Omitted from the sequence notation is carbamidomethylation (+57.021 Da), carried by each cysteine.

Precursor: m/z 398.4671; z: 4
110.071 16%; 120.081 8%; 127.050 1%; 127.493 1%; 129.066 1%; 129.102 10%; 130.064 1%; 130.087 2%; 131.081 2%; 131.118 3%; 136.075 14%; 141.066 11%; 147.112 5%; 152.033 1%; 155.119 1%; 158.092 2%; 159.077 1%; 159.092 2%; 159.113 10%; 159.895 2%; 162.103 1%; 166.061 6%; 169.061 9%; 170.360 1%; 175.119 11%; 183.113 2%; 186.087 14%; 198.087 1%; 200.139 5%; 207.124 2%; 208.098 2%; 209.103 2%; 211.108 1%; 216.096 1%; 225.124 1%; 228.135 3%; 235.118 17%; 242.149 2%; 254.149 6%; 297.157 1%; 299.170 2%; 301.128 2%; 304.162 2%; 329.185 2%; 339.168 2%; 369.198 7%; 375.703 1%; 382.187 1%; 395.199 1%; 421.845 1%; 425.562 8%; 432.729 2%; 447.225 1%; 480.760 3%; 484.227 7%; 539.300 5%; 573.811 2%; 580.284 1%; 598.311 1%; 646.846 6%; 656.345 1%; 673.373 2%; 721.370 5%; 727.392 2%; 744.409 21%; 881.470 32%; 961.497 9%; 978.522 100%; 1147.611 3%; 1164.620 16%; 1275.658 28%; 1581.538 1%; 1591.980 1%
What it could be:
1. ANLQSVPHASASRPR, confident, 99%
Modifications: none | Formula: C66H111N25O21 | Intensity explained: 71% | Source protein: Apolipoprotein L1 (APOL1, O14791) | Precursor neutral mass: 1589.839 Da
Fragment matches:
- y9, 978.52
- y8, 881.47
- y12-NH3, 1275.66
- y7, 744.41
- int. PH, 235.12
- y11, 1164.62
- imm. H, 110.07
- b2, 186.09
- int. AS-H2O, 141.07
- y1, 175.12
- y9-NH3, 961.50
- b2-NH3, 169.06
- y12^2, 646.85
- y10^2, 539.30
- int. NL-CO, 200.14
- y9-H2O^2, 480.76
- int. NL, 228.14
- int. PH-CO, 207.12
- a2, 158.09
- int. HA, 209.10
- y6, 673.37
- y11-H2O^2, 573.81
- b3, 299.17
- y8-NH3^2, 432.73
- int. AS-CO, 131.08
- int. LQ, 242.15
- y6-NH3, 656.35
- int. AS, 159.08
- int. QS, 216.10
- int. QS-H2O, 198.09

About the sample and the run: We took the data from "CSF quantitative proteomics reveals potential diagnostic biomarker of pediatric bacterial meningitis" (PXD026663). Material from Homo sapiens was analysed. Conditions of this sample: material: cerebrospinal fluid. Cleaved with trypsin. Acquisition was done on Q Exactive. Note that fragments of known charge are reported as if singly charged.